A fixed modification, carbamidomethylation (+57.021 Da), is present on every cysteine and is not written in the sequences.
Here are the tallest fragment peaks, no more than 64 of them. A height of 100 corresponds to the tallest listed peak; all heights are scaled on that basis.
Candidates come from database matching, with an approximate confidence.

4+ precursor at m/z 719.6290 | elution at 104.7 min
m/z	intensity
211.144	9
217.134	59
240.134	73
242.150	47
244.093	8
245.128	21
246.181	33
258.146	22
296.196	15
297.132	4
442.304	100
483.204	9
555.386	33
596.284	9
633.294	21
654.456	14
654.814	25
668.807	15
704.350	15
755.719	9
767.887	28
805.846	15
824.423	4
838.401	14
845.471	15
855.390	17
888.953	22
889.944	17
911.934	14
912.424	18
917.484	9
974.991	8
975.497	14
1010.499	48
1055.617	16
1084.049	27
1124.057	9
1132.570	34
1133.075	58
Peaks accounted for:
- 246.181: y2 +VK
- 442.304: y4 +PV
- 555.386: y5 +L
- 654.456: y6 +V
- 974.991: y18^2+
- 1084.049: y20^2+ +FA
- 1132.570: y21^2+ +P
- 258.146: b3 +GSL
- 1124.057: y21-17^2+
- 240.134: b3-18
- 211.144: internal-LP
- 217.134: internal-PF-28
- 242.150: internal-LAG
- 244.093: internal-NE
- 245.128: internal-PF
- 296.196: internal-PVV
- 975.497: y18^2+ iso1
- 1133.075: y21^2+ iso1
Likeliest peptide: GSLAGLLPFADANAVVLEMANEVLPVVK, carrying a calcium ion in place of two protons (+37.947 Da) at an undetermined site
Confidence: 40%

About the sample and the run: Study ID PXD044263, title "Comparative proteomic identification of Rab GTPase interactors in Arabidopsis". In terms of species, the sample is from Arabidopsis thaliana. Recorded for this sample: strain: Col-0; material: roots; treatment: naphthyl acetic acid; dose: 5 µM; time: 3 days after treatment (17 days growth); medium: 0.3x Murashige and Skoog, 1% sucrose, liquid; extract: anti-GFP co-immunoprecipitation of crosslinked microsomes. The sample was digested using trypsin. MS used: Q Exactive.